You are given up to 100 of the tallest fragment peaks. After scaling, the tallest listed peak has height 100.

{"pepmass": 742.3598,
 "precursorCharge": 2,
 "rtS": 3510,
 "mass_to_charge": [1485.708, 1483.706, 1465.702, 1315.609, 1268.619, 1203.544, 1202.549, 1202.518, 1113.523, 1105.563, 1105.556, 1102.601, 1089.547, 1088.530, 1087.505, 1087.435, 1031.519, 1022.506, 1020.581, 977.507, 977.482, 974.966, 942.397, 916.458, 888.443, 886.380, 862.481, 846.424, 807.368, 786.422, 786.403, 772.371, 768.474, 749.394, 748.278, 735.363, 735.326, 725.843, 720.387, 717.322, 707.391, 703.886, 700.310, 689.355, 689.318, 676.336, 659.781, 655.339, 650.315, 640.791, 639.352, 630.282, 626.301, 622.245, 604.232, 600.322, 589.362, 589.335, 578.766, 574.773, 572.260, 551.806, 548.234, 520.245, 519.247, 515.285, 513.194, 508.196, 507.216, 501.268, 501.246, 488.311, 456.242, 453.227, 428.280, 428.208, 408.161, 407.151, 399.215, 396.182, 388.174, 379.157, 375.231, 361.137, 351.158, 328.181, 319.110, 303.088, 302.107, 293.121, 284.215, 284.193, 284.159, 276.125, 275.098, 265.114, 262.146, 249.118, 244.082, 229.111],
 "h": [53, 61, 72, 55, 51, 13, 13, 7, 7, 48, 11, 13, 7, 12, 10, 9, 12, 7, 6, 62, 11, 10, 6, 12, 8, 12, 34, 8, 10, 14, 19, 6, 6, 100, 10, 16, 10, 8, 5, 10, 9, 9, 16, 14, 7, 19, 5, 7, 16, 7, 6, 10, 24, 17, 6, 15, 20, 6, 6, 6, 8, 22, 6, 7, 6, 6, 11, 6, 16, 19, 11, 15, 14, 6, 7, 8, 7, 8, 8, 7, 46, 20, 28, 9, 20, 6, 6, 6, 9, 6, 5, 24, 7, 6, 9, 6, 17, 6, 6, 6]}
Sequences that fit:
  NTYQDIC[Carbamidomethyl]TLLSR | near certain, 99%
PTMs: carbamidomethylation on C7 | Elemental formula: C62H102N18O22S | Precursor error: -5.8 ppm | Precursor neutral mass: 1482.705 Da
Peak assignments:
| m/z | ion |
|---|---|
| 262.15 | y2 |
| 351.16 | a3 |
| 375.23 | y3 |
| 379.16 | b3 |
| 407.15 | int(YQD) |
| 488.31 | y4 |
| 507.22 | b4 |
| 589.36 | y5 |
| 604.23 | b5-H2O |
| 622.25 | b5 |
| 626.30 | y10-NH3^2 |
| 676.34 | y11-H2O^2 |
| 717.32 | b6-H2O |
| 735.33 | b6 |
| 749.39 | y6 |
| 862.48 | y7 |
| 977.51 | y8 |
| 1088.53 | y9-NH3 |
| 1105.56 | y9 |
| 1268.62 | y10 |
| 1483.71 | precursor |

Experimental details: The protease here was trypsin.